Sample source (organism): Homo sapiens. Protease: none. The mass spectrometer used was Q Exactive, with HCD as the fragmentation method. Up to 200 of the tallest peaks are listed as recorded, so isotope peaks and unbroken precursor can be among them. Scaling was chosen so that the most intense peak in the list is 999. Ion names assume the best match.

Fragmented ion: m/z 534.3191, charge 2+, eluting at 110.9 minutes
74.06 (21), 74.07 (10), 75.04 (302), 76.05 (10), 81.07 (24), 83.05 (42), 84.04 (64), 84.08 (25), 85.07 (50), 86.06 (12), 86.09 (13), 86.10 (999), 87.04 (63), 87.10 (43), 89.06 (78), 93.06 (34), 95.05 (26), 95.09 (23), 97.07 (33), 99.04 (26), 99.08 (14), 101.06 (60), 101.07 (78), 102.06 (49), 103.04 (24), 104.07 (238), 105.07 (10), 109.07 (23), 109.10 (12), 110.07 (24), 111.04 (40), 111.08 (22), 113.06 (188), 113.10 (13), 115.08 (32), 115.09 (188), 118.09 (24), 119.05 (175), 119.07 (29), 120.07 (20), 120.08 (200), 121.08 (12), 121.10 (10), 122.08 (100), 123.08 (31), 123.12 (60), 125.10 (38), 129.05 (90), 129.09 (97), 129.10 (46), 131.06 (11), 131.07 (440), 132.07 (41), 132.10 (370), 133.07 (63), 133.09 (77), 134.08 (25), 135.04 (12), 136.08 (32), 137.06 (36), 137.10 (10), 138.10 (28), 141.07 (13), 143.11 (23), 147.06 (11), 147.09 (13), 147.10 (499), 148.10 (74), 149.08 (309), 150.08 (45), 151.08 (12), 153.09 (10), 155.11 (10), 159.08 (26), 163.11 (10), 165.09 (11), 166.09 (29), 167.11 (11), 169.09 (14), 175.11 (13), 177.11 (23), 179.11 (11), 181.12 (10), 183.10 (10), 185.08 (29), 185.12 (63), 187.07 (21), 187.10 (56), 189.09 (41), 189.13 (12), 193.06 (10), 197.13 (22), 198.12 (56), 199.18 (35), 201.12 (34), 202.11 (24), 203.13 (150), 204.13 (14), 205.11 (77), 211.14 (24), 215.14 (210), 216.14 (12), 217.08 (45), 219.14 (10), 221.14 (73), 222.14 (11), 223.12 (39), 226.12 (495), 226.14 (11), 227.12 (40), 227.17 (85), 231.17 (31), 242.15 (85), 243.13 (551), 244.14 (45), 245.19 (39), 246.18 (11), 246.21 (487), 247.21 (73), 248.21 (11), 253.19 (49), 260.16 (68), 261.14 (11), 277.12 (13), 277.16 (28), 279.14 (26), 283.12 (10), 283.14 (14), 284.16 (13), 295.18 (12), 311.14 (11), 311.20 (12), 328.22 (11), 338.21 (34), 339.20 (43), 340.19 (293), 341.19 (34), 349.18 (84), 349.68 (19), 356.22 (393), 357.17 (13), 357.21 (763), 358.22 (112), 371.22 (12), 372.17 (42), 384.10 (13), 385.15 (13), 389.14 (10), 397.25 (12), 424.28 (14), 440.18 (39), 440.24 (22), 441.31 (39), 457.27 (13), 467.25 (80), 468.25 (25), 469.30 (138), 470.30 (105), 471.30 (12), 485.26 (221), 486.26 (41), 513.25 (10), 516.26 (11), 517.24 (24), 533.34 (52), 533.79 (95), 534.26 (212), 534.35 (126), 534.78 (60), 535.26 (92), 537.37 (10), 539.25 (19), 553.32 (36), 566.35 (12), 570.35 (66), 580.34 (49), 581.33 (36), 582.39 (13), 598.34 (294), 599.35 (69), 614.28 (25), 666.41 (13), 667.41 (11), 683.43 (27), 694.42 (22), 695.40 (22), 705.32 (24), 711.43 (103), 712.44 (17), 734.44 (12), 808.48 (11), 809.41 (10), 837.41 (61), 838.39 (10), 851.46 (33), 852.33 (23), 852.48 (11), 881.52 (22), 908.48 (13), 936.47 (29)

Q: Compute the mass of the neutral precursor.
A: Using (m/z − 1.00728) × 2, the mass is 1066.624 Da.

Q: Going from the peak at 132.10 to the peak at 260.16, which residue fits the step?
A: The difference is 128.06, which corresponds to glutamine (Q), residue mass 128.06.

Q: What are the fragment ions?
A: imm E-H2O 84.04, imm L/I 86.10, imm L/I M+1 87.10, imm Q 101.07, imm E 102.06, y1 132.10, a2 215.14, a2 M+1 216.14, y2-H2O 242.15, b2 243.13, b2 M+1 244.14, y2 260.16, a3 328.22, b3-H2O 338.21, y3-H2O 339.20, y3-NH3 340.19, y3-NH3 M+1 341.19, b3 356.22, y3 357.21, y3 M+1 358.22, a4 441.31, b4 469.30, y4 470.30, y4 M+1 471.30, internal-EILE 485.26, internal-EILE M+1 486.26, a5 570.35, b5-H2O 580.34, b5 598.34, b5 M+1 599.35, a6 683.43, y6-H2O 694.42, y6-NH3 695.40, b6 711.43, b6 M+1 712.44, b7 808.48

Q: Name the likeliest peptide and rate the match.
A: LEILEIPQL 99%

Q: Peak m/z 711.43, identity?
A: m/z 711.43 is due to b6, that is, the first 6 residues (LEILEI), charge 1+.

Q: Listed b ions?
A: b2, b3, b4, b5, b6 and b7.